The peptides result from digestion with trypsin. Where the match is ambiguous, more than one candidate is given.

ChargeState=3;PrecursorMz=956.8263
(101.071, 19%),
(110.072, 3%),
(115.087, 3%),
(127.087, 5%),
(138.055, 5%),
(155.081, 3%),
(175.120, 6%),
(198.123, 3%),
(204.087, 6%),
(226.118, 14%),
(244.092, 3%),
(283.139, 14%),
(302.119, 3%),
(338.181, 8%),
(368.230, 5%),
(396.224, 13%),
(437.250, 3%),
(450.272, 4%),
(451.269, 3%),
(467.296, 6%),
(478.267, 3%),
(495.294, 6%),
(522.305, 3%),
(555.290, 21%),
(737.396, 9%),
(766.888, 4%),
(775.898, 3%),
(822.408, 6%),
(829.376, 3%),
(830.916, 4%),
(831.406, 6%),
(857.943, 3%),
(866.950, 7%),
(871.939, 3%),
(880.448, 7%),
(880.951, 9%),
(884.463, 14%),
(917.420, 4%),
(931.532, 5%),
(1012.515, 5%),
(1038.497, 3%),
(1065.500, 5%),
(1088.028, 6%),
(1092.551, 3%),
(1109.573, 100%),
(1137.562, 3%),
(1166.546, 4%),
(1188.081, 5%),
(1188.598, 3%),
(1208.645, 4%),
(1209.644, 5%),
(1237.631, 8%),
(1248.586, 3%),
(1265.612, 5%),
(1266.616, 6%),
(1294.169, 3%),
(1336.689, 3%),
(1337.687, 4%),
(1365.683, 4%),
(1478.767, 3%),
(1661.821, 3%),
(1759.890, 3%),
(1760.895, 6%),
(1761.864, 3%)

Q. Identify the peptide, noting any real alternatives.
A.
* GPQLVTVHVKDENDQVPQFSQAIYR 0.99

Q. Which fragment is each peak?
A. 101.07 [immonium Q], 110.07 [immonium H], 127.09 [a2+], 155.08 [b2+], 175.12 [y1+], 198.12 [int PQ-CO], 226.12 [int PQ], 244.09 [int EN], 283.14 [b3+], 338.18 [y2+], 368.23 [a4+], 396.22 [b4+], 437.25 [int VTVH], 451.27 [y3+], 467.30 [a5+], 478.27 [b5-NH3+], 495.29 [b5+], 522.31 [y4+], 555.29 [y9++], 737.40 [y6+], 766.89 [b14++], 822.41 [b15-NH3++], 830.92 [b15++], 871.94 [b16-NH3++], 880.45 [b16++], 880.95 [b16++ isotope], 884.46 [y7+], 931.53 [b9+], 1012.52 [y8+], 1092.55 [y9-NH3+], 1109.57 [y9+], 1208.65 [y10+], 1209.64 [y10+ isotope], 1336.69 [y11+], 1337.69 [y11+ isotope], 1759.89 [b16+], 1760.90 [b16+ isotope]